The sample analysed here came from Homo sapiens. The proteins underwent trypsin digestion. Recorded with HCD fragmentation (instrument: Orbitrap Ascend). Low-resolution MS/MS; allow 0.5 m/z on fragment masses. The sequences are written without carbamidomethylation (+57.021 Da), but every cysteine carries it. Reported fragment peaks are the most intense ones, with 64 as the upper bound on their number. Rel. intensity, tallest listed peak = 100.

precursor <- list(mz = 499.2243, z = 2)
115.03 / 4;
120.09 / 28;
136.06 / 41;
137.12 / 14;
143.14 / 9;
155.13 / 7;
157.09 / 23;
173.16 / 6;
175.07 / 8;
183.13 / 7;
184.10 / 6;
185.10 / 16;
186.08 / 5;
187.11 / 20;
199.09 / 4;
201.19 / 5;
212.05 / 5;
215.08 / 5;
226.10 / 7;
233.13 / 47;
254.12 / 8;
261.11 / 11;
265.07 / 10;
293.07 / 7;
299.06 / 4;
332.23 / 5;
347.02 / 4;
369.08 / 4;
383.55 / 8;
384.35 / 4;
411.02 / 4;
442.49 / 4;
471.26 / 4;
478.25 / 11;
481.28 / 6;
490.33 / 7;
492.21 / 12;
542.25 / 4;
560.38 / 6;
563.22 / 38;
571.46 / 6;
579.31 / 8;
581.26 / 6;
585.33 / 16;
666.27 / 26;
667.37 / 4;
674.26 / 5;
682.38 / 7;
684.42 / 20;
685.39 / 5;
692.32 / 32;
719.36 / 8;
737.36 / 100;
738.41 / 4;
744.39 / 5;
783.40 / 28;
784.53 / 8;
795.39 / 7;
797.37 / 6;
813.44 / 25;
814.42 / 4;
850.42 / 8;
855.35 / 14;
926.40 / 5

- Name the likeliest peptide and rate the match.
  AAYEAFCR[+10.0083] [high, 99%]

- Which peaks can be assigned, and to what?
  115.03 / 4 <a2>;
120.09 / 28 <Imm-F>;
136.06 / 41 <Imm-Y>;
137.12 / 14 <?>;
143.14 / 9 <b2>;
155.13 / 7 <?>;
157.09 / 23 <?>;
173.16 / 6 <?>;
175.07 / 8 <?>;
183.13 / 7 <?>;
184.10 / 6 <?>;
185.10 / 16 <y1>;
186.08 / 5 <?>;
187.11 / 20 <?>;
199.09 / 4 <?>;
201.19 / 5 <?>;
212.05 / 5 <?>;
215.08 / 5 <?>;
226.10 / 7 <?>;
233.13 / 47 <?>;
254.12 / 8 <?>;
261.11 / 11 <?>;
265.07 / 10 <?>;
293.07 / 7 <?>;
299.06 / 4 <?>;
332.23 / 5 <?>;
347.02 / 4 <?>;
369.08 / 4 <?>;
383.55 / 8 <?>;
384.35 / 4 <?>;
411.02 / 4 <?>;
442.49 / 4 <?>;
471.26 / 4 <?>;
478.25 / 11 <a5>;
481.28 / 6 <?>;
490.33 / 7 <parent-H2O²⁺>;
492.21 / 12 <y3>;
542.25 / 4 <?>;
560.38 / 6 <?>;
563.22 / 38 <y4>;
571.46 / 6 <?>;
579.31 / 8 <?>;
581.26 / 6 <?>;
585.33 / 16 <?>;
666.27 / 26 <?>;
667.37 / 4 <?>;
674.26 / 5 <y5-H2O>;
682.38 / 7 <?>;
684.42 / 20 <?>;
685.39 / 5 <?>;
692.32 / 32 <y5>;
719.36 / 8 <?>;
737.36 / 100 <?>;
738.41 / 4 <?>;
744.39 / 5 <?>;
783.40 / 28 <?>;
784.53 / 8 <?>;
795.39 / 7 <b7-H2O>;
797.37 / 6 <?>;
813.44 / 25 <b7>;
814.42 / 4 <b7 M+1>;
850.42 / 8 <?>;
855.35 / 14 <y6>;
926.40 / 5 <y7>